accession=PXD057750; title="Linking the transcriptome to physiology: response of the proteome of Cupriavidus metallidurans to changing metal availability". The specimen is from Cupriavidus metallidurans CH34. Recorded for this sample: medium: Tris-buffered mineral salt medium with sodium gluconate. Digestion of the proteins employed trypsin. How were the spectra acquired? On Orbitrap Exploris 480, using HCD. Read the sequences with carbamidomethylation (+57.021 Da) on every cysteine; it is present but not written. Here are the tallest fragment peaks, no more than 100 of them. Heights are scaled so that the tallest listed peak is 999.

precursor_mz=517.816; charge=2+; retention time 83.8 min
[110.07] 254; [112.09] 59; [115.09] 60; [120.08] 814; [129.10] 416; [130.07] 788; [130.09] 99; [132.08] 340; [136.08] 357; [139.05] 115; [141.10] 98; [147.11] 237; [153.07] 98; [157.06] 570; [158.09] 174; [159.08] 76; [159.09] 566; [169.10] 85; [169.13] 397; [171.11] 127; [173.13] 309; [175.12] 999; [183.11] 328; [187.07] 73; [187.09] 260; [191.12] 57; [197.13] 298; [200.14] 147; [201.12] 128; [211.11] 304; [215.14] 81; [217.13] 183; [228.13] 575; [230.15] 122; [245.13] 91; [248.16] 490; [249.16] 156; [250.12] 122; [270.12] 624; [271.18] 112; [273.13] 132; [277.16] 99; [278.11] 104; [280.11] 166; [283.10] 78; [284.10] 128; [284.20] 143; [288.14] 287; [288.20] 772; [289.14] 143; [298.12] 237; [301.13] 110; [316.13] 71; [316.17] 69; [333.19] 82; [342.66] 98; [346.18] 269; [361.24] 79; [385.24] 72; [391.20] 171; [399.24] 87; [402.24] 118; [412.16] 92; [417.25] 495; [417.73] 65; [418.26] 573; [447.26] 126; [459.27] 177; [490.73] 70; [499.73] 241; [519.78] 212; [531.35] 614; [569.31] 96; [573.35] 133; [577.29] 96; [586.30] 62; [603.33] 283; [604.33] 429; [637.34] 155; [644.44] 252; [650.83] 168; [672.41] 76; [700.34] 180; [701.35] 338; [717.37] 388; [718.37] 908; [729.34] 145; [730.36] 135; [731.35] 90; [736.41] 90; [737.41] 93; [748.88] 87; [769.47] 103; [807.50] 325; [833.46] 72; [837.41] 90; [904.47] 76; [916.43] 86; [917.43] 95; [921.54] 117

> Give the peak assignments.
{"y1": 147.11, "y2": 248.16, "y3": 361.24, "y5": 531.35, "y6": 644.44, "y7": 807.50, "y8": 921.54, "b2": 228.13, "b3": 391.20, "y1-H2O": 129.10, "y1-NH3": 130.09, "y2-H2O": 230.15, "y4-NH3 2+": 201.12, "b2-NH3": 211.11, "a2": 200.14, "ILG internal": 284.20, "YILG internal": 447.26, "imm. Y": 136.08}

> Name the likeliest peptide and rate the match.
  LNYILGITK [near certain, 99%]